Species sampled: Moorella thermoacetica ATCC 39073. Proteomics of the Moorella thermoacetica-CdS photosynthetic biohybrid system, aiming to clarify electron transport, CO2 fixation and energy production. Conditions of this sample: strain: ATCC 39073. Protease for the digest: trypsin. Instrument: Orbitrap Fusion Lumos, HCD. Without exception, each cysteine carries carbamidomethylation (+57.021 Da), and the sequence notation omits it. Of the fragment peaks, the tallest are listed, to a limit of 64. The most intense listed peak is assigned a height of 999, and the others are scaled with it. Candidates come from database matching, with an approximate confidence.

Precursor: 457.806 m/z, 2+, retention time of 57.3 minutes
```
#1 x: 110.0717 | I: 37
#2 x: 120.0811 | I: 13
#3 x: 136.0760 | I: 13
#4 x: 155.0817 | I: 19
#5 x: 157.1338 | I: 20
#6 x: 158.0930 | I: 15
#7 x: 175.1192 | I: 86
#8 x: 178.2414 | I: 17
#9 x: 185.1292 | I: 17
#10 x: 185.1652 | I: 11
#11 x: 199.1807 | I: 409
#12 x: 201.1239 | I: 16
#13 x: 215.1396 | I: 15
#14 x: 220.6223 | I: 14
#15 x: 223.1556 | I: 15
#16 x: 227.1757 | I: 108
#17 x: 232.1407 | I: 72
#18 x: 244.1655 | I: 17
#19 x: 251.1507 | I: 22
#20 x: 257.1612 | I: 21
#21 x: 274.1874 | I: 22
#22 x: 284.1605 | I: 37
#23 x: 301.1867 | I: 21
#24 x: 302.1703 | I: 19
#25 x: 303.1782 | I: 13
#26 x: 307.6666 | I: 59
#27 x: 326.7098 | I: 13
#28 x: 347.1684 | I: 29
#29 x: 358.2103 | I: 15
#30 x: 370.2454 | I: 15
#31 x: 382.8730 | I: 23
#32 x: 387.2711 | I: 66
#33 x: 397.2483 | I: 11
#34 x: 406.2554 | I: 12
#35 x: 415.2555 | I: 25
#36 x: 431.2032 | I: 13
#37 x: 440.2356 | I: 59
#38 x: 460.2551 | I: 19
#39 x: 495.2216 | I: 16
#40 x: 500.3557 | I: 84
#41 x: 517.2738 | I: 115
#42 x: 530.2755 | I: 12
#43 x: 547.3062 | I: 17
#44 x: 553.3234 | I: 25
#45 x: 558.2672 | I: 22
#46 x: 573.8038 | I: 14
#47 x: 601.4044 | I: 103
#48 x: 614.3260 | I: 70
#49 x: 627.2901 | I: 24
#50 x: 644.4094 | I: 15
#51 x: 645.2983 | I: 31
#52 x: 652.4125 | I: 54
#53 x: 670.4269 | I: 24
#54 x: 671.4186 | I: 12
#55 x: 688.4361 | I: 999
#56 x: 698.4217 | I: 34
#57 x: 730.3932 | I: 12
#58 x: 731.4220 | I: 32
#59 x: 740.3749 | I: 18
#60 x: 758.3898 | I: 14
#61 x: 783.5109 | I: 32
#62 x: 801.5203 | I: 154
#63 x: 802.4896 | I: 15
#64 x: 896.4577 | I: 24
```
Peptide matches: {"LLSTLIVR": "99%"}
Share of listed intensity explained: 67%; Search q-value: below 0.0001; Protein: Glycerol operon regulatory protein (Moth_1180, Q2RJ95); Residues: 53-60; Observed mass: 913.597 Da; Residues whose order the peaks leave open: none
Interpreted peaks:
m/z 175.1192: y1
m/z 274.1874: y2
m/z 387.2711: y3
m/z 500.3557: y4
m/z 601.4044: y5
m/z 688.4361: y6
m/z 801.5203: y7
m/z 227.1757: b2
m/z 415.2555: b4
m/z 158.0930: y1-NH3
m/z 257.1612: y2-NH3
m/z 370.2454: y3-NH3
m/z 670.4269: y6-H2O
m/z 783.5109: y7-H2O
m/z 397.2483: b4-H2O
m/z 199.1807: a2
m/z 201.1239: LS internal
m/z 215.1396: TL internal
m/z 284.1605: LST-H2O internal
m/z 302.1703: LST internal